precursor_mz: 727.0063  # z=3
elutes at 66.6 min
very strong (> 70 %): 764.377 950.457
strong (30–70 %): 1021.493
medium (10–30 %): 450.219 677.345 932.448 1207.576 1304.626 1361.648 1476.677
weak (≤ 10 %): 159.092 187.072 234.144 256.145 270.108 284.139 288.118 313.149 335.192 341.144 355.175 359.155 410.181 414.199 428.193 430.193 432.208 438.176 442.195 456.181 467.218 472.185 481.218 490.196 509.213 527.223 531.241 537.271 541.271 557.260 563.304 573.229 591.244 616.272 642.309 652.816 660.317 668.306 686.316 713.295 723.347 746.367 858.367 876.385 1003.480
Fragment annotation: 234.144: y2 +SK, 335.192: y3 +T, 450.219: y4 +D, 563.304: y5 +I, 677.345: y6 +N, 764.377: y7 +S, 950.457: y8 +W, 1021.493: y9 +A, 1207.576: y10 +W, 1304.626: y11 +P, 652.816: y11++, 1361.648: y12 +G, 187.072: b2 +GE, 288.118: b3 +T, 359.155: b4 +A, 490.196: b5 +M, 591.244: b6 +T, 159.092: y3-H2O++, 432.208: y4-H2O, 660.317: y6-NH3, 746.367: y7-H2O, 932.448: y8-H2O, 467.218: y8-NH3++, 1003.480: y9-H2O, 270.108: b3-H2O, 341.144: b4-H2O, 472.185: b5-H2O, 573.229: b6-H2O, 686.316: b7-H2O, 858.367: b9-NH3, 256.145: int PW-CO, 284.139: int PW, 355.175: int PWA, 430.193: int SNID
Potential peptides:
* GETAMTINGPWAWSNIDTSK [0.99]
Formula: C95H143N25O32S; Monoisotopic mass: 2178.0052 Da; Mass error: -3.7 ppm; Explained intensity: 86%; Bond coverage: 16 of 19; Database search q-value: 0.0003; Source protein: Maltose/maltodextrin-binding periplasmic protein (malE, P0AEX9); Location: 246-265; Organism: Escherichia coli; Neutral mass: 2177.997 Da; Order not shown by the fragments: G1-E2, I7-N8, S19-K20

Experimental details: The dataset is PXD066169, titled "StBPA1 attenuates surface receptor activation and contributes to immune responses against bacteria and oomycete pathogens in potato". Sampled organism(s): Solanum tuberosum. Conditions of this sample: material: recombinant protein (GST-StBPA) in vitro kinase reaction; treatment: MBP-StBAK1 kinase domain. Protease for the digest: trypsin. Which instrument? Q Exactive.